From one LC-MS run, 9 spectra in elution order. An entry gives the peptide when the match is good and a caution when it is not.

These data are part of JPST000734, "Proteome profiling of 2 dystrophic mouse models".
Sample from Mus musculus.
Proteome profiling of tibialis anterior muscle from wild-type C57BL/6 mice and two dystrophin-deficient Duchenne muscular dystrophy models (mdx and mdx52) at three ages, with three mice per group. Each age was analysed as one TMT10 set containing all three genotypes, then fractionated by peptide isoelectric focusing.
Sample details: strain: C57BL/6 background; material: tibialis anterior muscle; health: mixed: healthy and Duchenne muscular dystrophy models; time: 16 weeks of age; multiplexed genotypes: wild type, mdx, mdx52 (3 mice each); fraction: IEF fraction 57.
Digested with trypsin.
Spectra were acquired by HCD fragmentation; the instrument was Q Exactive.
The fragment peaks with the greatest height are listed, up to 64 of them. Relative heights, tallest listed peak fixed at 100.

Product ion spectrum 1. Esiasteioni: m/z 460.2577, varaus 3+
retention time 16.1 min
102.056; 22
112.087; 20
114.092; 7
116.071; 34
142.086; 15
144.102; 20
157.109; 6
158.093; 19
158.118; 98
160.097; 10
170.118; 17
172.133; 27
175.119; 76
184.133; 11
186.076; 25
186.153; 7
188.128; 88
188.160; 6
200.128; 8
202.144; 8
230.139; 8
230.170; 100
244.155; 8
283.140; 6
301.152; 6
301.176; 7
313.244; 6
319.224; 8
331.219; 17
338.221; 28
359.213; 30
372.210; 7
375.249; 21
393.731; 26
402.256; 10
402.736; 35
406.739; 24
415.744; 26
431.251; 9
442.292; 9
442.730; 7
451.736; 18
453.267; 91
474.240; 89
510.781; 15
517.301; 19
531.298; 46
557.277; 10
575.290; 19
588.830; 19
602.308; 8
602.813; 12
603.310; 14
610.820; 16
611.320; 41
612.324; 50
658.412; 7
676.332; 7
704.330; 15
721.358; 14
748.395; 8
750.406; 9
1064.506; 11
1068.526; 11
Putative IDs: {"[TMT6plex]-EDTEK[TMT6plex]E[Methyl]R": "90%"}
Elemental formula: C52[13C]8H101N13[15N]2O21
Residues the ladder does not order: none
Peak annotations: 175.119 y1, 338.221 y3(2+), 453.267 y5(2+), 510.781 y6(2+), 359.213 b1, 474.240 b2, 575.290 b3, 704.330 b4, 531.298 b5(2+), 157.109 y1-H2O, 158.093 y1-NH3, 301.152 y2-NH3, 658.412 y3-NH3, 557.277 b3-H2O, 331.219 a1, 676.332 a4, 102.056 imm(E), 112.087 imm(R-NH3), 230.170 tag ion

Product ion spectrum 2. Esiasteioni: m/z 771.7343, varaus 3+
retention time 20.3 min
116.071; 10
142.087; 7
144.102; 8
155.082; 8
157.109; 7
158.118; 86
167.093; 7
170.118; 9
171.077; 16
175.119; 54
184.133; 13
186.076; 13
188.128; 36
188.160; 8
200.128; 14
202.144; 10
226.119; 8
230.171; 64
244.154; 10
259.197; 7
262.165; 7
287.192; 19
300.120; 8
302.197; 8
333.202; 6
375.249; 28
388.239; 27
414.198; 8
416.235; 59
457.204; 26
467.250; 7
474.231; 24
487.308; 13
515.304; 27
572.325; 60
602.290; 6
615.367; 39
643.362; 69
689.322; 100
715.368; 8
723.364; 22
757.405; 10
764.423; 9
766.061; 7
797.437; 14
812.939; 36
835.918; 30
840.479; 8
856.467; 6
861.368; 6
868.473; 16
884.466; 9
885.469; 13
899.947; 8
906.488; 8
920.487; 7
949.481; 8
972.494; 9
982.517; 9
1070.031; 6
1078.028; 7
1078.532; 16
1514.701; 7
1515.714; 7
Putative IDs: {"[TMT6plex]-GEVGAPGAP[Oxidation]GGK[TMT6plex]GDSGAP[Oxidation]GER": "70%"}
Peak annotations: 175.119 y1, 474.231 y4, 602.290 y6, 689.322 y7, 861.368 y9, 723.364 y13(2+), 835.918 y16(2+), 899.947 y18(2+), 949.481 y19(2+), 287.192 b1, 416.235 b2, 515.304 b3, 572.325 b4, 643.362 b5, 797.437 b7, 868.473 b8, 812.939 b14(2+), 920.487 b17(2+), 157.109 y1-H2O, 457.204 y4-NH3, 259.197 a1, 388.239 a2, 487.308 a3, 615.367 a5, 840.479 a8, 766.061 prec-NH3(3+), 155.082 internal PG, 171.077 internal P[Oxidation]G, 226.119 internal GAP, 300.120 internal P[Oxidation]GE, 757.405 internal P[Oxidation]GGK[TMT6plex]GD, 230.171 tag ion

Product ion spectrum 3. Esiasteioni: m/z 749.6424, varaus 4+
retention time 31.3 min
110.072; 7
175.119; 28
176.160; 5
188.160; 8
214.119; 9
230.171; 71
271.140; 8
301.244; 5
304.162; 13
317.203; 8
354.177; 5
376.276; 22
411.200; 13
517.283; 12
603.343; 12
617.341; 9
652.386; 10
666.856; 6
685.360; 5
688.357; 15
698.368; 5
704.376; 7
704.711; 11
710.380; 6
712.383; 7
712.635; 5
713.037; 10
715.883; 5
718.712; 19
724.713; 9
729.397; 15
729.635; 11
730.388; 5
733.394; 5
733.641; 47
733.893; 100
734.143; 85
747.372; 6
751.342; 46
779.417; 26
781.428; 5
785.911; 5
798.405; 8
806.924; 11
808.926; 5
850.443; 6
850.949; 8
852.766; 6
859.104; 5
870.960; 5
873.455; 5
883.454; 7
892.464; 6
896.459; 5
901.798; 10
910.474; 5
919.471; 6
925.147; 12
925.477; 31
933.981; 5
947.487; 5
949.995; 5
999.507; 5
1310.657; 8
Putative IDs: {"[TMT6plex]-SAETEK[TMT6plex]EM[Oxidation]ANM[Dioxidation]K[TMT6plex]EEFEK[TMT6plex]": "40%"}
Peak annotations: 376.276 y1, 652.386 y3, 781.428 y4, 910.474 y5, 715.883 y7(2+), 317.203 b1, 517.283 b3, 747.372 b5, 617.341 b7(2+), 892.464 y5-H2O, 733.641 prec-CH4SO(4+), 230.171 tag ion, 733.893 prec-CH4SO(4+) iso1, 734.143 prec-CH4SO(4+) iso2

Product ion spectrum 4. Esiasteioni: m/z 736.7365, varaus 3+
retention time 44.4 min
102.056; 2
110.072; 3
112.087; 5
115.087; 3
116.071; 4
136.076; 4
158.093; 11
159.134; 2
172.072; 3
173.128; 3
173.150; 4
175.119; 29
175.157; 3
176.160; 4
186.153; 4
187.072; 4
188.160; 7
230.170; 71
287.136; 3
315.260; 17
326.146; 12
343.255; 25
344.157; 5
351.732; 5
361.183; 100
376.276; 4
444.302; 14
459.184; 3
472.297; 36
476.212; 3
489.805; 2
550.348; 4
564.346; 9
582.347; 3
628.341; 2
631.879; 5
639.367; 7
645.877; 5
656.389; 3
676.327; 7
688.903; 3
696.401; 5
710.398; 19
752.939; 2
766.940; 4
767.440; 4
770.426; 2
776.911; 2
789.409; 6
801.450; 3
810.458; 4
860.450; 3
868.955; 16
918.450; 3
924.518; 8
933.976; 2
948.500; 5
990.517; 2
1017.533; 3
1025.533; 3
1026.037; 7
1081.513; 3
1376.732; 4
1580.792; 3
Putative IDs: no peptide assigned

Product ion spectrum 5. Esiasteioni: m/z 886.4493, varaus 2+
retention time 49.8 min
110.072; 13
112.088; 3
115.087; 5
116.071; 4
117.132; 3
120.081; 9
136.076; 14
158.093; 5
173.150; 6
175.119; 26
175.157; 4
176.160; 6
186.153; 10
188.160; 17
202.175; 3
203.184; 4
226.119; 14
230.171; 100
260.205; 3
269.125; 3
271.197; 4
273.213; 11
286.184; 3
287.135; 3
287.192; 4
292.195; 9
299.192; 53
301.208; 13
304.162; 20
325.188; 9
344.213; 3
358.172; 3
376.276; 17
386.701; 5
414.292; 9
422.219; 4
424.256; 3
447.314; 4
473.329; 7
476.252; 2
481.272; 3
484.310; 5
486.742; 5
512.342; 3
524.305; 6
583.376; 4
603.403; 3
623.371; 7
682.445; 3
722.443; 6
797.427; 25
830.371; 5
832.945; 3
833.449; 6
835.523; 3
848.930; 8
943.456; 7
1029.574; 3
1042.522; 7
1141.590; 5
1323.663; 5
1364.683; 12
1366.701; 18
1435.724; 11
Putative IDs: {"[TMT6plex]-C[Carbamidomethyl]P[Oxidation]QVVISFYEER": "75%"}
Peak annotations: 175.119 y1, 304.162 y2, 830.371 y6, 943.456 y7, 1042.522 y8, 1141.590 y9, 158.093 y1-NH3, 287.135 y2-NH3, 1364.683 y11-H2O, 112.088 imm(R-NH3), 120.081 imm(F), 136.076 imm(Y), 230.171 tag ion

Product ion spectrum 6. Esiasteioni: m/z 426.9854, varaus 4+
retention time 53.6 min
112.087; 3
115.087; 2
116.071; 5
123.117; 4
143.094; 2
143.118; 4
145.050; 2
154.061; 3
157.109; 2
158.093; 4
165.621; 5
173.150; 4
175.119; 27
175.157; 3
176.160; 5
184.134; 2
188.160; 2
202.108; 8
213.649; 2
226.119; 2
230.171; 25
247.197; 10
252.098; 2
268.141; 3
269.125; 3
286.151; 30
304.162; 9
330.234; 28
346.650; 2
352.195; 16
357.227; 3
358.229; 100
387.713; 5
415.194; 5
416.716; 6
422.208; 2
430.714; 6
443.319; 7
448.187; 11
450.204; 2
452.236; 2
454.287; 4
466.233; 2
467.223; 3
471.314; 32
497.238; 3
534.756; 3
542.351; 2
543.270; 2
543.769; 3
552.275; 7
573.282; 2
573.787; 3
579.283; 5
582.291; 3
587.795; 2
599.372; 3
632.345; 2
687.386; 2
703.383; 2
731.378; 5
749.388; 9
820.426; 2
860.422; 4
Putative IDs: {"[TMT6plex]-QLAGILQAPLEER, carrying a calcium ion in place of two protons (+37.947 Da) at an undetermined site": "90%"}
Source protein: Vacuolar protein-sorting-associated protein 36 (Vps36, Q91XD6)
Protein positions: 248-260
Peak annotations: 175.119 y1, 304.162 y2, 497.238 y8(2+), 582.291 y10(2+), 358.229 b1, 471.314 b2, 542.351 b3, 599.372 b4, 157.109 y1-H2O, 158.093 y1-NH3, 286.151 y2-H2O, 573.282 y10-H2O(2+), 454.287 b2-NH3, 330.234 a1, 443.319 a2, 112.087 imm(R-NH3), 230.171 tag ion, 573.787 y10-H2O(2+) iso1

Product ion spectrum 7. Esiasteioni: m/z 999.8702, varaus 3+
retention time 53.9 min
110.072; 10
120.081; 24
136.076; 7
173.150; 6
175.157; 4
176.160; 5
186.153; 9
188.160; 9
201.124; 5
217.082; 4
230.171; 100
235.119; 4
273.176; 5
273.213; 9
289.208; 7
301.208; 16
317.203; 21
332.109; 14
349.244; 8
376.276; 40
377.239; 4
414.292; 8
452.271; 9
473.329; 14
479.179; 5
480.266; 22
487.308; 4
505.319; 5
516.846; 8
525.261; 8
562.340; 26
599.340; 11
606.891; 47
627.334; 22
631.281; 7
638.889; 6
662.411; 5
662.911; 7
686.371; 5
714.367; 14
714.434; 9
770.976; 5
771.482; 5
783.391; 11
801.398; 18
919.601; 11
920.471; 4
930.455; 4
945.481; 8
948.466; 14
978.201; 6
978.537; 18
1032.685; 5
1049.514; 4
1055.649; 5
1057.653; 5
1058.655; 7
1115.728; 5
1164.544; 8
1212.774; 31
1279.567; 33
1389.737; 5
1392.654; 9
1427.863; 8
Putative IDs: {"[TMT6plex]-SYFSSFTDDIISQPM[Oxidation]LK[TMT6plex]GEK[TMT6plex] isolated at M+1": "90%", "[TMT6plex]-SYFSSFTDDIISQP[Oxidation]MLK[TMT6plex]GEK[TMT6plex] isolated at M+1": "10%"}
Same sequence; the site is what is uncertain.
Elemental formula: C127[13C]12H217N26[15N]3O41S
Residues the ladder does not order: I11-Q13, P14-M15
Peak annotations, taking the likeliest candidate: 376.276 y1, 505.319 y2, 562.340 y3, 919.601 y4, 1032.685 y5, 516.846 y5(2+), 638.889 y7(2+), 317.203 b1, 480.266 b2, 627.334 b3, 714.367 b4, 801.398 b5, 948.466 b6, 1049.514 b7, 1164.544 b8, 1279.567 b9, 1392.654 b10, 487.308 y2-H2O, 1115.728 y6-CH4SO, 1212.774 y7-CH4SO, 606.891 y7-CH4SO(2+), 1427.863 y9-CH4SO, 783.391 b5-H2O, 930.455 b6-H2O, 289.208 a1, 452.271 a2, 599.340 a3, 686.371 a4, 920.471 a6, 978.201 prec-CH4SO(3+), 201.124 internal IS, 217.082 internal TD, 332.109 internal TDD, 479.179 internal FTDD, 120.081 imm(F), 136.076 imm(Y), 230.171 tag ion, 978.537 prec-CH4SO(3+) iso1

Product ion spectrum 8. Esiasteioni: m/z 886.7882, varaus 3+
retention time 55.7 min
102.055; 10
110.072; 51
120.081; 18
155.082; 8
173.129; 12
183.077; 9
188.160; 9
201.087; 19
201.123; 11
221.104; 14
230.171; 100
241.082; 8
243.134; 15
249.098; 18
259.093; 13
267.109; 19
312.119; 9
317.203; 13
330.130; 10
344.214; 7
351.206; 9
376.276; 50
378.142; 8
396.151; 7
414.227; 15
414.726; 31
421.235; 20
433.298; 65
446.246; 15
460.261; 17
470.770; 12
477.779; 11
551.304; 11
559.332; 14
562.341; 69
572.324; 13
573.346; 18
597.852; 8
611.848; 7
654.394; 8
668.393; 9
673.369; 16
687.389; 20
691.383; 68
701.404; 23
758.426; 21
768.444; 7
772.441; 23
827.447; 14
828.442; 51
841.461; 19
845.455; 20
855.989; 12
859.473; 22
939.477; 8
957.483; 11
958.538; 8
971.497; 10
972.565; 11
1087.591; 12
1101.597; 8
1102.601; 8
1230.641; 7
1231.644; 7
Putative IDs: {"[TMT6plex]-SELQATLEEAEASLEHEEGK[TMT6plex]": "75%"}
Peak annotations: 376.276 y1, 433.298 y2, 562.341 y3, 691.383 y4, 828.442 y5, 414.726 y5(2+), 957.483 y6, 317.203 b1, 446.246 b2, 559.332 b3, 687.389 b4, 758.426 b5, 859.473 b6, 972.565 b7, 1101.597 b8, 1230.641 b9, 673.369 y4-H2O, 939.477 y6-H2O, 841.461 b6-H2O, 173.129 internal SL-CO, 183.077 internal EA-H2O, 201.087 internal EA, 201.123 internal SL, 241.082 internal EE-H2O, 243.134 internal EL, 249.098 internal EH-H2O, 259.093 internal EE, 267.109 internal EH, 312.119 internal EEA-H2O, 330.130 internal EEA, 378.142 internal EHE-H2O, 396.151 internal EHE, 102.055 imm(E), 110.072 imm(H), 230.171 tag ion, 1102.601 b8 iso1, 1231.644 b9 iso1

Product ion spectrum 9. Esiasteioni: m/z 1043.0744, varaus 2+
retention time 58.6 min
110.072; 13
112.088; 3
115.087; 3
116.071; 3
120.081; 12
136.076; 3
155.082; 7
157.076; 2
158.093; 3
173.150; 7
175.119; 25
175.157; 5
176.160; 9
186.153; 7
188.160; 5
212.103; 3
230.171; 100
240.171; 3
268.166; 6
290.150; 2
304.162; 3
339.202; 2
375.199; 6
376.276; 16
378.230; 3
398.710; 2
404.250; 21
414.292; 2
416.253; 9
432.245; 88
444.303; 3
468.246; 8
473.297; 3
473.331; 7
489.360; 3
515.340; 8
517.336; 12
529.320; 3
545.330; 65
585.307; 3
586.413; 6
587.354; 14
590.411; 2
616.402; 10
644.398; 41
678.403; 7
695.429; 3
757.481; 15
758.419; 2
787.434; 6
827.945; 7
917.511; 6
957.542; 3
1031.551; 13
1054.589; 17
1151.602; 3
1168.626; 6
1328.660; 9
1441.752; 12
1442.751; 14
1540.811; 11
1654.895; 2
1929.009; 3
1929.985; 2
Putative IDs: {"[TMT6plex]-W[Oxidation]LVLC[Carbamidomethyl]NPGLAEVIAER": "75%"}
Peak annotations: 175.119 y1, 304.162 y2, 375.199 y3, 587.354 y5, 787.434 y7, 957.542 y9, 1054.589 y10, 1168.626 y11, 1328.660 y12, 1441.752 y13, 1540.811 y14, 432.245 b1, 545.330 b2, 644.398 b3, 757.481 b4, 917.511 b5, 1031.551 b6, 158.093 y1-NH3, 1151.602 y11-NH3, 404.250 a1, 517.336 a2, 616.402 a3, 155.082 internal PG, 212.103 internal NP, 268.166 internal PGL, 339.202 internal PGLA, 468.246 internal PGLAE, 112.088 imm(R-NH3), 230.171 tag ion, 1442.751 y13 iso1